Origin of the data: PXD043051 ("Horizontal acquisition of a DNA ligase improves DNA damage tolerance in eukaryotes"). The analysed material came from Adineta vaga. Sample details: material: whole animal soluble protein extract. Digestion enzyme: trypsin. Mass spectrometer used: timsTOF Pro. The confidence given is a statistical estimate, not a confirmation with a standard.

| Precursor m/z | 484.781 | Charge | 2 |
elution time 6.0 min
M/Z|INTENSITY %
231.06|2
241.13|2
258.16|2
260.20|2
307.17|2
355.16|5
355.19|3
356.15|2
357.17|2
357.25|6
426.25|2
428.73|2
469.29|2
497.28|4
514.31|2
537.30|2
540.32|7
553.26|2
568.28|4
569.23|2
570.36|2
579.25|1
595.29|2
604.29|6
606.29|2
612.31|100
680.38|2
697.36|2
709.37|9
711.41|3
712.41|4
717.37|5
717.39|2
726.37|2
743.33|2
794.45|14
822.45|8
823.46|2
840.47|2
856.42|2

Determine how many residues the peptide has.
Its length is 9 residues.

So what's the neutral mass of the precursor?
Applying (m/z − 1.00728) × 2 yields 967.547 Da.

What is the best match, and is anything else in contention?
TRPAADPIK (99%)

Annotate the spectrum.
  241.13 b2-NH3
  258.16 b2
  260.20 y2
  355.16 PAAD internal
  357.25 y3
  426.25 b4
  469.29 a5
  497.28 b5
  595.29 b6-NH3
  612.31 b6
  709.37 b7
  711.41 y7
  794.45 a8
  822.45 b8

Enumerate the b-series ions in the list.
b2, b4, b5, b6, b7 and b8.

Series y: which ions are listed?
y2, y3 and y7.

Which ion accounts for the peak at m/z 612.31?
Identity of m/z 612.31: b6 - the first 6 residues (TRPAAD), charge 1+.